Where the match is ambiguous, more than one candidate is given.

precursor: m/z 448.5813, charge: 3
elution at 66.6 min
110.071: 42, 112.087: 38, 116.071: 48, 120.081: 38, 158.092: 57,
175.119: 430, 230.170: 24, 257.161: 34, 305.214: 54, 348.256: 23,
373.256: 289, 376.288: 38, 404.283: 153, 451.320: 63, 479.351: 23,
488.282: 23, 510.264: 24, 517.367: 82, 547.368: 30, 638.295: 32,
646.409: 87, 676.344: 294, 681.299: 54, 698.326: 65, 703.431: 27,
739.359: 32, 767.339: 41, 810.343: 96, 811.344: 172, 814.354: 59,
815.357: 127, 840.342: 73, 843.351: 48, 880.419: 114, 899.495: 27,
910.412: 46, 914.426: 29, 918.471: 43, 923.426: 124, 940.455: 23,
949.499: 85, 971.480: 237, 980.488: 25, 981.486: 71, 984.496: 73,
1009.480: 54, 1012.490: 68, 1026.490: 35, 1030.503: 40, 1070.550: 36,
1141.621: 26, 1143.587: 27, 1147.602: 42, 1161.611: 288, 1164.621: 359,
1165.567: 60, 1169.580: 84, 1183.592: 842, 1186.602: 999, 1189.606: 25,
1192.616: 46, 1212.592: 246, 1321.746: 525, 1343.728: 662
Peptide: [+304.2071]-VLEGMDVVR, carrying a sodium ion in place of a proton (+21.982 Da) at an undetermined site 90%
From protein: Peptidyl-prolyl cis-trans isomerase B (Ppib, P24368)
Residues: 172-180
Protein's organism: Rattus norvegicus
Precursor neutral mass: 1342.722 Da
Assignments:
1343.728 → parent
175.119 → y1
373.256 → y3
971.480 → b6
404.283 → b1
923.426 → y8-NH3
810.343 → y7-NH3
646.409 → b3
517.367 → b2
698.326 → y6
158.092 → y1-NH3
305.214 → whole tag
681.299 → y6-NH3
112.087 → imm. R-NH3
376.288 → a1
1070.550 → b7
257.161 → y2-NH3
703.431 → b4
510.264 → y4
940.455 → y8

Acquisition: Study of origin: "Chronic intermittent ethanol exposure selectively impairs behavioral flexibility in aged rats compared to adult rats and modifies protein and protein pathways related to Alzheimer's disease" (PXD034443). organism=Rattus norvegicus. Conditions of this sample: material: hippocampus; time: aged (70 weeks old at start); tmt mix: ethanol gavage and water gavage rats; fraction: 24. Digestion was done with trypsin. MS used: Q Exactive HF.